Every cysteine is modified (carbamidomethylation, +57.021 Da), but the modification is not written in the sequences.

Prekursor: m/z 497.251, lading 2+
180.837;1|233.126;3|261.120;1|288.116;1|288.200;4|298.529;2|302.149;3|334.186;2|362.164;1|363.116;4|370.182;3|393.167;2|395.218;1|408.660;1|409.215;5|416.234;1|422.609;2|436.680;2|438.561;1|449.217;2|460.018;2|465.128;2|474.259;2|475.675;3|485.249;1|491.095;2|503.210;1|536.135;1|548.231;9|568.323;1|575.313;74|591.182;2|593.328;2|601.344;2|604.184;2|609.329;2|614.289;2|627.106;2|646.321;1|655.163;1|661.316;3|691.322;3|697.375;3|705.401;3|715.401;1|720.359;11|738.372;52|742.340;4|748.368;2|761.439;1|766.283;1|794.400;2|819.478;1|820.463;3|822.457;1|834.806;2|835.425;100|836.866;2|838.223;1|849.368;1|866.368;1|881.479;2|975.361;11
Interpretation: SAPYTADLR (almost certain)
Modifications: none | Monoisotopic mass: 992.4927 Da | Intensity explained: 72% | Bond coverage: 5 of 8 | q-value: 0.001 | Protein: WSC domain-containing protein (PDIGIT_LOCUS10898, A0A9W4UP33) | Organism: Periconia digitata | Specificity: one end was not made by the enzyme | Residues whose order the peaks leave open: S1-A2, A6-D7, L8-R9
Labelled peaks:
233.13,internal-PY-CO
261.12,internal-PY
288.12,internal-TAD
288.20,y2
409.22,y7-H2O++
474.26,y4
548.23,internal-PYTAD
575.31,y5
661.32,internal-PYTADL
720.36,y6-H2O
738.37,y6
835.43,y7

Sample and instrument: The sample under study is from Periconia digitata. Conditions of this sample: strain: Y3 (CNCM I-4278); material: mycelium. Protease: trypsin. Note that the instrument was timsTOF Pro.